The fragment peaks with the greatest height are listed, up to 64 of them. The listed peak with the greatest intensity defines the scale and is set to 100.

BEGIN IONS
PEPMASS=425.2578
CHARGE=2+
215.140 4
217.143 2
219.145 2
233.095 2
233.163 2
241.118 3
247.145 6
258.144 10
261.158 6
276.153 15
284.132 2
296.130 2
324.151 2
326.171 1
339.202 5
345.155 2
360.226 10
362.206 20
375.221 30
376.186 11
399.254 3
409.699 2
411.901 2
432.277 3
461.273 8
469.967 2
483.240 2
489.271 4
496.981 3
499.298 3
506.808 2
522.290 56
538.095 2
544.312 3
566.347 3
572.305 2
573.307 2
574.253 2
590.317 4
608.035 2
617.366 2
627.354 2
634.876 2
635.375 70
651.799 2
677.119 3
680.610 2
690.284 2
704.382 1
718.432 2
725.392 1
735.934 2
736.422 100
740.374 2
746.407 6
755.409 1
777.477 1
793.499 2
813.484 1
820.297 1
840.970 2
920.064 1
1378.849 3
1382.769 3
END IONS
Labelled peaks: 276.153 is y2, 375.221 is y3, 522.290 is y4, 635.375 is y5, 736.422 is y6, 215.140 is b2, 258.144 is y2-H2O, 617.366 is y5-H2O, 233.163 is internal-LF-CO, 247.145 is internal-FV, 261.158 is internal-LF, 360.226 is internal-LFV, 362.206 is internal-TLF, 376.186 is internal-FVE, 461.273 is internal-TLFV, 489.271 is internal-LFVE
Candidate: ITLFVEK [confident]
Formula: C41H68N8O11; Share of listed intensity explained: 77%; Cleavages seen: 5 of 6; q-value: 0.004; Neutral mass: 848.501 Da

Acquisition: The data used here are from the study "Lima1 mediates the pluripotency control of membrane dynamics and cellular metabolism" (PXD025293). The sample derives from Mus musculus. Recorded for this sample: treatment: proximity-dependent biotinylation of Lima1 interactors; extract: anti-biotin antibody enrichment of biotinylated peptides. Enzymatic digestion was performed using trypsin. Which instrument? timsTOF Pro. Fragment peaks have been charge-reduced to 1+ wherever their charge could be determined.